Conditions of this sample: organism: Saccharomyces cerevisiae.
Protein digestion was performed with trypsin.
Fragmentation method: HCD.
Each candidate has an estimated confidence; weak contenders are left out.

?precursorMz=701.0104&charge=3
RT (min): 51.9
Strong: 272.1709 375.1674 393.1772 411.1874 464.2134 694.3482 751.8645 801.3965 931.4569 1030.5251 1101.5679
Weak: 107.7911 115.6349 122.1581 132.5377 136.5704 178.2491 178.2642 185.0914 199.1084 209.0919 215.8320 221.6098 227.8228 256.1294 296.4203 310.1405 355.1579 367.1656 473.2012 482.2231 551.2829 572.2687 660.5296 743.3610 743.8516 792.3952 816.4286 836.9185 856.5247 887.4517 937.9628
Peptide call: EPTTAVN[Deamidated]GTQAVDNNTSKPR
Conf.: 99%
PTMs: deamidation on N7
Molecular formula: C85H141N27O35
Error: +0.5 ppm
Cleavages seen: 10 of 19
Annotated peaks:
a2	199.11
b2-H2O	209.09
y2	272.17
b3-H2O	310.14
b4-H2O	411.19
b5-H2O	482.22
y10 2+	551.28
y13 2+	694.35
y14 2+	751.86
y15-H2O 2+	792.40
y15 2+	801.40
y7	816.43
y16 2+	836.92
y8	931.46
y18 2+	937.96
y9	1030.53
y10	1101.57